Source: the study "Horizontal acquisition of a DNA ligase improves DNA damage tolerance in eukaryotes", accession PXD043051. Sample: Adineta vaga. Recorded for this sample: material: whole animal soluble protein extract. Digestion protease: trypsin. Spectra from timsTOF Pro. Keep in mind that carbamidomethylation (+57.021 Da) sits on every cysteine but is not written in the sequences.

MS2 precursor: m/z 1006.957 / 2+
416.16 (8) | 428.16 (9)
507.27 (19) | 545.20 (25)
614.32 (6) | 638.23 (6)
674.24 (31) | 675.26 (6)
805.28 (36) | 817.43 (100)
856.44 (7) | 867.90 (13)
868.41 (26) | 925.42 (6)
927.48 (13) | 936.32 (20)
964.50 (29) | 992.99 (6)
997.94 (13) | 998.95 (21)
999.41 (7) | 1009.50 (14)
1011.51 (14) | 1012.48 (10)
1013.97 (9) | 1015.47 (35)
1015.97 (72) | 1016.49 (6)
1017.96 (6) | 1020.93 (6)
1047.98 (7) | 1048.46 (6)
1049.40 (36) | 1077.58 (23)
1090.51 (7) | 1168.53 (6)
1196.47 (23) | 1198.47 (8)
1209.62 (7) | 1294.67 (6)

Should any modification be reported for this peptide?
No.

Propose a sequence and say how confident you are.
YDHEEMMLFPNVGFQR
Confidence: 0.99

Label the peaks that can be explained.
416.16,b3
507.27,y4
545.20,b4
674.24,b5
805.28,b6
817.43,y7
867.90,y14++
868.41,y14++ iso1
925.42,y15++
936.32,b7
964.50,y8
997.94,precursor-H2O++
1049.40,b8
1077.58,y9
1196.47,b9

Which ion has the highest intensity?
Ion y7 is the peak at m/z 817.43: the last 7 residues (PNVGFQR), charge 1+.